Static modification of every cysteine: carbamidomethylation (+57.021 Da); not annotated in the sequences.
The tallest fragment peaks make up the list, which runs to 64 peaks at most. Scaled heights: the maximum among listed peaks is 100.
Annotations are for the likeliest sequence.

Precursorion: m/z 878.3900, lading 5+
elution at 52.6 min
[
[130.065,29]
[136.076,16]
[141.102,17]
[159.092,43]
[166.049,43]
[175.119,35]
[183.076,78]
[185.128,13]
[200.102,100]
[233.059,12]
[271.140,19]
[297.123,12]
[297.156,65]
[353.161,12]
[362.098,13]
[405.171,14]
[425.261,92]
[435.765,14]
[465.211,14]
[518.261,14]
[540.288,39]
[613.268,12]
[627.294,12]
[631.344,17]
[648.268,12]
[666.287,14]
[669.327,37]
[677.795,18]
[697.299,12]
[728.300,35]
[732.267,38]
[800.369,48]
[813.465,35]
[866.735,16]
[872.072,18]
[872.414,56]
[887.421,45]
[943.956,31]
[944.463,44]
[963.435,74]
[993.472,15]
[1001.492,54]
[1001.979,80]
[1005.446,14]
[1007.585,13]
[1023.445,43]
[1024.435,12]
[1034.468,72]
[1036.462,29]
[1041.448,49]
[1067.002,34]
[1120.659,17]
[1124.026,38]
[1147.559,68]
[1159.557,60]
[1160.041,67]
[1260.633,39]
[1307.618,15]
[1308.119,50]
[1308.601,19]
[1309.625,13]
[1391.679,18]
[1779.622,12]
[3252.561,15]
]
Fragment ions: y1 = 175.119 | y3 = 425.261 | y4 = 540.288 | y5 = 669.327 | y6 = 800.369 | y7 = 963.435 | y8 = 1034.468 | y9 = 1147.559 | y10 = 1260.633 | y11 = 1391.679 | y15^2 = 887.421 | y16^2 = 943.956 | y17^2 = 1001.492 | y18^2 = 1067.002 | y19^2 = 1124.026 | y20^2 = 1159.557 | y23^2 = 1307.618 | y23^3 = 872.072 | b2 = 200.102 | b2-NH3 = 183.076 | internal-LA = 185.128 | internal-AQA = 271.140 | internal-PAQ = 297.156 | immonium Y = 136.076 | immonium W = 159.092 | y16^2 iso1 = 944.463
Peptide matches: {"QASPSSHSSTPSW[+15.9949]CEEPAQANMDISTGHMILAYMEDHLR": "45%", "QASPSSHSSTPSWCEEPAQANM[+15.9949]DISTGHMILAYMEDHLR": "25%", "QASPSSH[+15.9949]SSTPSWCEEPAQANMDISTGHMILAYMEDHLR": "10%"}
The fragments leave the site open.
Neutral mass: 4386.914 Da

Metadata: The sample is from Homo sapiens. MS/MS fragmentation: HCD.